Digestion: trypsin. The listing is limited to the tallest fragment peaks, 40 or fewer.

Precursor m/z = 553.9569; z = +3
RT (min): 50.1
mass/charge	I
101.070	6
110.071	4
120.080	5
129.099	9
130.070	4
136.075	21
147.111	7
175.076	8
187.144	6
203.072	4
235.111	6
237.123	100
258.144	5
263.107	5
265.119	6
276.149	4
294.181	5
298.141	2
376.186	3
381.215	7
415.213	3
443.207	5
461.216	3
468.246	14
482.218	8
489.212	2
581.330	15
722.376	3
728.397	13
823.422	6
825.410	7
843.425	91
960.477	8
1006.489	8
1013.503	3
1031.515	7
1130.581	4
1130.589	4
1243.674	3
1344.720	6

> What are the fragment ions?
110.071 (H immonium), 120.080 (F immonium), 130.070 (y2-NH3++), 147.111 (y1), 258.144 (y2-H2O), 298.141 (b3-H2O), 722.376 (y6), 823.422 (y7), 960.477 (y8), 1013.503 (y9-H2O), 1031.515 (y9), 1130.581 (y10), 1243.674 (y11), 1344.720 (y12)

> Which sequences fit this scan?
1. DSLTIVAHTFALDEK	99%
Probably co-isolated: TYDFLSSFK/2 at m/z 554.27, with 265.119 (b2), 294.181 (y2), 381.215 (y3), 468.246 (y4), 581.330 (y5), 728.397 (y6), 843.425 (y7), 1006.489 (y8)